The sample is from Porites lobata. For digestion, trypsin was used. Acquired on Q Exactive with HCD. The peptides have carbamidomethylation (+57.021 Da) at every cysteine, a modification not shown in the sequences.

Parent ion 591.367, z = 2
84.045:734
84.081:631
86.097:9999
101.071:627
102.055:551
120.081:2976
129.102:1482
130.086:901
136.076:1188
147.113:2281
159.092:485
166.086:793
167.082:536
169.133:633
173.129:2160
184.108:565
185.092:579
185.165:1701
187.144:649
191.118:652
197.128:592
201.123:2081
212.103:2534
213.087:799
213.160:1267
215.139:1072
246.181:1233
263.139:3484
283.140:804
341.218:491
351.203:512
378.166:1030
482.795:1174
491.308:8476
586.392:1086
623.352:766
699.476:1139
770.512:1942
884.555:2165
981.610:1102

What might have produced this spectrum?
  LSPNALNIIVK, confident

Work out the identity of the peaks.
86.097	immonium L/I
491.308	y9^2
212.103	internal PN
147.113	y1
884.555	y8
173.129	a2
201.123	b2
770.512	y7
185.165	internal IV-CO
129.102	y1-H2O
213.160	internal IV
246.181	y2
482.795	y9-NH3^2
699.476	y6
981.610	y9
586.392	y5
130.086	y1-NH3
283.140	internal PNA
623.352	internal PNALNI
84.081	immonium K-NH3
185.092	internal SP
184.108	internal PN-CO
167.082	internal SP-H2O
341.218	internal LNI

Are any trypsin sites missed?
The peptide contains none.

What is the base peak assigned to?
Identity of m/z 86.097: immonium L/I - the immonium ion of leucine or isoleucine.